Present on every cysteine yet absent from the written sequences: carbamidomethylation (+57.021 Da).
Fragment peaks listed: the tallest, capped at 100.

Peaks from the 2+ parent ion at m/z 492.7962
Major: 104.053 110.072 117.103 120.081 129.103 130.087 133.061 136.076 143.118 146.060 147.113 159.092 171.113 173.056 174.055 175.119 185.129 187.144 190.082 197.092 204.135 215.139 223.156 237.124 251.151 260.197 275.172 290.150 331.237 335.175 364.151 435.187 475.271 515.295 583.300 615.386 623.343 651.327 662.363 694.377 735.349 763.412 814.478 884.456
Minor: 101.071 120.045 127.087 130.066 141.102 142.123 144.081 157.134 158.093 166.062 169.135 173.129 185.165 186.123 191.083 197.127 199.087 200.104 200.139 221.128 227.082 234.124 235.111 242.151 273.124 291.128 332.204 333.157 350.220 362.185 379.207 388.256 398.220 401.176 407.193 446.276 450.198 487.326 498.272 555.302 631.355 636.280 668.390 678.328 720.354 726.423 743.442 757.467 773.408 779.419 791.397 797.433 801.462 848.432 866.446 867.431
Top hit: GLAQQVLAGK
Conf.: 0.99
Elemental formula: C43H77N13O13; Intensity explained: 19%; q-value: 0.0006; Protein's organism: Gallus gallus
Fragment ions: 101.071 -> imm. Q, 129.103 -> y1-H2O, 130.087 -> y1-NH3, 143.118 -> a2, 147.113 -> y1, 171.113 -> b2, 186.123 -> y2-H2O, 204.135 -> y2, 242.151 -> b3, 275.172 -> y3, 388.256 -> y4, 487.326 -> y5, 498.272 -> b5, 615.386 -> y6, 726.423 -> y7-NH3, 743.442 -> y7, 814.478 -> y8
Another precursor seems to contribute: HLVWDMGK (2+), giving 251.151 -> b2, 335.175 -> y3, 350.220 -> b3, 636.280 -> y5, 651.327 -> b5, 735.349 -> y6, 848.432 -> y7

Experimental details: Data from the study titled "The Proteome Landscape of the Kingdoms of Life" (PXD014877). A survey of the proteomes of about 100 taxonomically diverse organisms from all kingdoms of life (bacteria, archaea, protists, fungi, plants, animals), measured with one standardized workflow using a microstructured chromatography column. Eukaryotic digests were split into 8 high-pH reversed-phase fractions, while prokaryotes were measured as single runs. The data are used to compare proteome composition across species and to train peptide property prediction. Experimental condition: organism: Gallus gallus; fraction: high-pH fraction 7. Digestion: trypsin. The measurements used Q Exactive as the mass spectrometer and HCD for fragmentation.